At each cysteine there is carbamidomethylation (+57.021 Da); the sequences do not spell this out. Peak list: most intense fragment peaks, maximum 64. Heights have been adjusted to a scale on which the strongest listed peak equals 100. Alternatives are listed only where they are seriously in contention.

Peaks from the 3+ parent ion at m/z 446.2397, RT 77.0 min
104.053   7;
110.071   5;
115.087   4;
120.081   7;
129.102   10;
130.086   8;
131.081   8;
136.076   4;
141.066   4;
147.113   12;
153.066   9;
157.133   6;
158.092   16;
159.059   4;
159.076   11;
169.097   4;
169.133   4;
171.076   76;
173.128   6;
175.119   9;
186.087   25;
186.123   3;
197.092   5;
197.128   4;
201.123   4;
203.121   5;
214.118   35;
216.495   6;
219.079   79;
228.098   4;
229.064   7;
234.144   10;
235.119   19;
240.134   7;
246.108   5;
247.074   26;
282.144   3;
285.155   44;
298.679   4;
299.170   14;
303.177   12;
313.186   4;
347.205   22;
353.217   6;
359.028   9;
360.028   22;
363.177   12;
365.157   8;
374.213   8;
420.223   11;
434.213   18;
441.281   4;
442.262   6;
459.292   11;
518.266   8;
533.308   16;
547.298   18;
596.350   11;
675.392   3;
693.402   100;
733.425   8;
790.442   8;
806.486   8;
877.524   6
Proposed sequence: DMVNAIPHQAIK
ID confidence: firm, 99%
PTMs: none | Formula: C58H97N17O17S | Matched intensity: 51% | Backbone bonds with an ion: 7 of 11 | Precursor neutral mass: 1335.697 Da
Fragment matches:
y6: 693.402
a2: 219.079
internal-VNA: 285.155
b2: 247.074
y6++: 347.205
internal-PHQAI: 547.298
internal-PHQA: 434.213
internal-NAI: 299.170
y1: 147.113
internal-PHQ: 363.177
y5: 596.350
y4: 459.292
y1-H2O: 129.102
y1-NH3: 130.086
y7: 806.486
b2-H2O: 229.064
Imm-M: 104.053
y8: 877.524
y4-NH3: 442.262
Imm-H: 110.071
y5++: 298.679
y4-H2O: 441.281
internal-QAI: 313.186

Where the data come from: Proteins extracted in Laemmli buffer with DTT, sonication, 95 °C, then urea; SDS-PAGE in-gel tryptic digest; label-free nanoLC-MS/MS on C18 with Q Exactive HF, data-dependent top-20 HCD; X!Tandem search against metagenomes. Sample conditions: organism: microbial mat metagenome (Epsilon- and Gammaproteobacteria); material: filamentous microbial biofilm; setting: shallow-water marine gas vent, about 3 m depth; extract: total protein, Laemmli buffer and urea, in-gel trypsin digest; method: label-free nanoLC-MS/MS, C18, Q Exactive HF, data-dependent acquisition. The protease used was trypsin.